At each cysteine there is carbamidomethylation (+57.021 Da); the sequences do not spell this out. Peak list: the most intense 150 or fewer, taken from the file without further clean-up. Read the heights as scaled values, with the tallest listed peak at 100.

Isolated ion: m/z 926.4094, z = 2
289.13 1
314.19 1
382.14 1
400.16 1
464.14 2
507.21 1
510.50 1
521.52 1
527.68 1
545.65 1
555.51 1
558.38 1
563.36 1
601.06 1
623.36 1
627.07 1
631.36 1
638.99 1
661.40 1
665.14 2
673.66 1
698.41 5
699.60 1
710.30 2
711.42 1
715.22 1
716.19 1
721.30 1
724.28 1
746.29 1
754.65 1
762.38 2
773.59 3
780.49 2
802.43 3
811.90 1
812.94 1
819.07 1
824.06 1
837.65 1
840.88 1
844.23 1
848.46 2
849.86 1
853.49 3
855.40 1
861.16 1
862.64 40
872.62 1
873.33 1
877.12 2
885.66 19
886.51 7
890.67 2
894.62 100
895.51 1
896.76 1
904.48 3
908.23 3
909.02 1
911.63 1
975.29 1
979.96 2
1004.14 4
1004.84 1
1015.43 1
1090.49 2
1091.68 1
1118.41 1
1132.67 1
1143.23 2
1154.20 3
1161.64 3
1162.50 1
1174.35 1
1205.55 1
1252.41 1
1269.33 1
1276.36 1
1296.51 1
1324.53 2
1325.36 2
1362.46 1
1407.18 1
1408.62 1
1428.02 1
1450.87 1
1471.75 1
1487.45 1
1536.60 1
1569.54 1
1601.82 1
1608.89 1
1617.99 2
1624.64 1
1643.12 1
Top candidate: NQALRDSSMSAYM(ox)M(ox)SK
Estimated confidence: 90%
Modifications: oxidation on M13 and oxidation on M14
Formula: C73H122N22O28S3
Precursor mass error: +4.4 ppm
Bond coverage: 4 of 15
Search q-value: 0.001
Organism: Trypanosoma brucei
Precursor neutral mass: 1850.804 Da
Stretches of unproven order: N1-D6, S7-S10, Y12-S15
Peak identities:
m/z 1154.20: y10
m/z 698.41: b6
m/z 1090.49: b10
m/z 1161.64: b11
m/z 853.49: b15++
m/z 699.60: b6 13C
m/z 1091.68: b10 13C
m/z 1162.50: b11 13C

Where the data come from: The sample analysed here came from Trypanosoma brucei. Experimental condition: material: cell lysate; treatment: affinity pull-down with TbUMSBP2 bait; extract: high-salt eluate, SDS-PAGE gel band, tryptic digest. Proteolysis was carried out with trypsin. Spectra were acquired by CID fragmentation; the instrument was LTQ Orbitrap. Fragment m/z values are accurate only to about 0.5.